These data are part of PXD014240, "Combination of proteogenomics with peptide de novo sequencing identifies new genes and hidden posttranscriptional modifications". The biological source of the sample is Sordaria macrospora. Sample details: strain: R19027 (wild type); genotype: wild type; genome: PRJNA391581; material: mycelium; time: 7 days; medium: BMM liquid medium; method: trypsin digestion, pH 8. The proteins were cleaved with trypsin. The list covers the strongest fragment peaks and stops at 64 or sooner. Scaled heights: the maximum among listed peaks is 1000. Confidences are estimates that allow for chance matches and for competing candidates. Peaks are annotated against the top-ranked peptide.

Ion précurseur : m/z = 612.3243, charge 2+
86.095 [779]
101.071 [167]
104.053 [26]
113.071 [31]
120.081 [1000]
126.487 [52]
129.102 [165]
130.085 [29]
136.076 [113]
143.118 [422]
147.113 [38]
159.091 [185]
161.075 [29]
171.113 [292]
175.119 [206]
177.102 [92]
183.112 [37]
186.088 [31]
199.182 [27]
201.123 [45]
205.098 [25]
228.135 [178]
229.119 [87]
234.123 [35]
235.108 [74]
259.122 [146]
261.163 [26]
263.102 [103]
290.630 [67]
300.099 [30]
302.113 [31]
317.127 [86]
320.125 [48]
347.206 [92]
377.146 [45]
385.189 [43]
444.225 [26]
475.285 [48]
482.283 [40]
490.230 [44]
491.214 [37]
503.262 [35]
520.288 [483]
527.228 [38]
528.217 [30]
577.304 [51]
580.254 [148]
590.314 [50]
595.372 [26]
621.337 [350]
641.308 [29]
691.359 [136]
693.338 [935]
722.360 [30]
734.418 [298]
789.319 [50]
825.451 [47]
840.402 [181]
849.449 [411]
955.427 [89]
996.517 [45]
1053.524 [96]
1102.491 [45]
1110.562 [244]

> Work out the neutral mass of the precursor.
Multiplying (m/z − 1.00728) by 2 gives a neutral mass of 1222.634 Da.

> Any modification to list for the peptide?
No, none.

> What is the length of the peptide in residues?
Length: 11 residues.

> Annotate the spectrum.
175.119	y1
520.288	y4
621.337	y5
734.418	y6
849.449	y7
996.517	y8
1110.562	y10
171.113	b2
228.135	b3
490.230	b5
503.262	y4-NH3
143.118	a2
177.102	int. GF-CO
201.123	int. DL-CO
205.098	int. GF
229.119	int. DL
235.108	int. FD-CO
263.102	int. FD
320.125	int. GFD
377.146	int. GGFD
86.095	L/I immonium
120.081	F immonium

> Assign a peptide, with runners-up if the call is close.
LGGFDLTPTFR [99%]

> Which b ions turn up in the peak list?
b2, b3 and b5.

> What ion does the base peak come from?
m/z 120.081 is assigned as F immonium, that is, the immonium ion of phenylalanine.